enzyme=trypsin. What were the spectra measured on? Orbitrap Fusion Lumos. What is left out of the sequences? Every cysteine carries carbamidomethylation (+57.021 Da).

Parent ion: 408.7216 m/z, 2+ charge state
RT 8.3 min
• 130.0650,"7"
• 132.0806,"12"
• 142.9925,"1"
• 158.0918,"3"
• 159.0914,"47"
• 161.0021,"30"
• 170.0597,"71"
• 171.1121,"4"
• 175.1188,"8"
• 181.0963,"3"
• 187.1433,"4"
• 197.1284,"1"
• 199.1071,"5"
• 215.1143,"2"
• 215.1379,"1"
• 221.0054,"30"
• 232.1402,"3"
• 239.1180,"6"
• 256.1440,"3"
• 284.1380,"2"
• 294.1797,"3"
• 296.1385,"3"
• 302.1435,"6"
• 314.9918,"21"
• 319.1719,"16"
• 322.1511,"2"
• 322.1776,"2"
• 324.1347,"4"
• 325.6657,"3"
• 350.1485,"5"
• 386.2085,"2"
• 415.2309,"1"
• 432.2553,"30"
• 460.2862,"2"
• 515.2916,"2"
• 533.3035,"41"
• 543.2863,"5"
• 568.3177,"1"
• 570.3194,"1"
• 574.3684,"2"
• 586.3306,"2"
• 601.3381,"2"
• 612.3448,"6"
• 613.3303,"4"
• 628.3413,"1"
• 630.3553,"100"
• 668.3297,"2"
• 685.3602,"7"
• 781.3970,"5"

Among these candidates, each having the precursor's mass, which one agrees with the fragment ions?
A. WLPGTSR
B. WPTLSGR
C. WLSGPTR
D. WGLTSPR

B, which is WPTLSGR. Ion matches (b and y): 2 for A, 7 for B, 2 for C and 2 for D.

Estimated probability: 99%
Marked peaks: y1 at 175.1188; y2 at 232.1402; y3 at 319.1719; y4 at 432.2553; y5 at 533.3035; y6 at 630.3553; b2 at 284.1380; y1-NH3 at 158.0918; y2-NH3 at 215.1143; y3-NH3 at 302.1435; y4-NH3 at 415.2309; y5-H2O at 515.2916; y6-H2O at 612.3448; y6-NH3 at 613.3303; a2 at 256.1440; internal PT-CO at 171.1121; internal PT-H2O at 181.0963; internal TL-CO at 187.1433; internal TL-H2O at 197.1284; internal PT at 199.1071; internal TL at 215.1379; immonium W at 159.0914